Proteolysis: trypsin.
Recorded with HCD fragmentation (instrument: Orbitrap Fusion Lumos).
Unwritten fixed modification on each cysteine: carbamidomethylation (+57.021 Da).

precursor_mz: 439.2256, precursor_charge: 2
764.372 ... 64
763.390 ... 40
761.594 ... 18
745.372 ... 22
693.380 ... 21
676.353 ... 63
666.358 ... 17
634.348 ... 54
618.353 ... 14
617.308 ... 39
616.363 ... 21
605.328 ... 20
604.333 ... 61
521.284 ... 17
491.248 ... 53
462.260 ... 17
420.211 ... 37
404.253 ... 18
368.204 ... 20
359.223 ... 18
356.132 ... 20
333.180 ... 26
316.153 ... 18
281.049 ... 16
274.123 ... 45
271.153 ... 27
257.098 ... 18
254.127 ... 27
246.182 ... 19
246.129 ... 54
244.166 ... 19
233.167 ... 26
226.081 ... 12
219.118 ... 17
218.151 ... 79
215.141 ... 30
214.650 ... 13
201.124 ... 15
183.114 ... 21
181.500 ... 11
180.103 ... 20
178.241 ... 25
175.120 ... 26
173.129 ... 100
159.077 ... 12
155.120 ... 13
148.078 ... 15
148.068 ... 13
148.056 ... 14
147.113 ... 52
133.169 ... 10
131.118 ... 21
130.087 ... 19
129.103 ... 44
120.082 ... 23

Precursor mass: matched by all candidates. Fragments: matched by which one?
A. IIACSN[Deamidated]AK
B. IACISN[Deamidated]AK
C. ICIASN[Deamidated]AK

Select C (ICIASN[Deamidated]AK).

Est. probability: 99%
Assigned peaks: 129.103 y1-H2O; 130.087 y1-NH3; 147.113 y1; 201.124 y2-NH3; 218.151 y2; 246.129 y5^2; 274.123 b2; 316.153 y3-NH3; 333.180 y3; 420.211 y4; 491.248 y5; 604.333 y6; 764.372 y7